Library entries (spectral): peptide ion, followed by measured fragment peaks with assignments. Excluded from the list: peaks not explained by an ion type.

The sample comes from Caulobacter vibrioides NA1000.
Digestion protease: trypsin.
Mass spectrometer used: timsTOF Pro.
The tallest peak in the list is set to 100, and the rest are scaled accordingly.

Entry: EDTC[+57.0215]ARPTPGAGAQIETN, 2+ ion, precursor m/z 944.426
345.141	5	y3-H2O
346.118	5	b3
424.219	6	int PTPGA
476.240	21	y4
488.144	5	b4-H2O
505.722	5	b9-H2O++
506.151	9	b4
586.276	5	y5-H2O
604.299	11	y5
634.281	4	b13-NH3++
697.818	6	b14-H2O++
715.327	5	y7-NH3
733.290	26	b6
754.843	4	b15-NH3++
803.395	5	y8
813.875	7	y16-NH3++
818.881	15	b16-H2O++
819.362	6	b16-NH3++
822.379	5	y16++
827.867	31	b16++
913.378	6	b8-H2O
931.406	15	b8
957.460	21	y10
1155.564	18	y12
1284.583	6	b13
1412.622	60	b14
1525.695	26	b15
1887.847	100	prec
Est. probability: 0.99

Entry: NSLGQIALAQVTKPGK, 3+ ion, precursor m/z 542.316
299.171	20	int LGQ
301.187	17	y3
370.719	15	y7-NH3++
429.279	20	y4
530.328	28	y5
563.354	47	y11++
618.873	18	y12-NH3++
629.399	81	y6
667.341	38	b7-NH3
740.430	31	y7-NH3
757.455	100	y7
828.491	43	y8
1012.613	67	y10
1125.697	15	y11
1310.777	91	y13
Est. probability: 0.99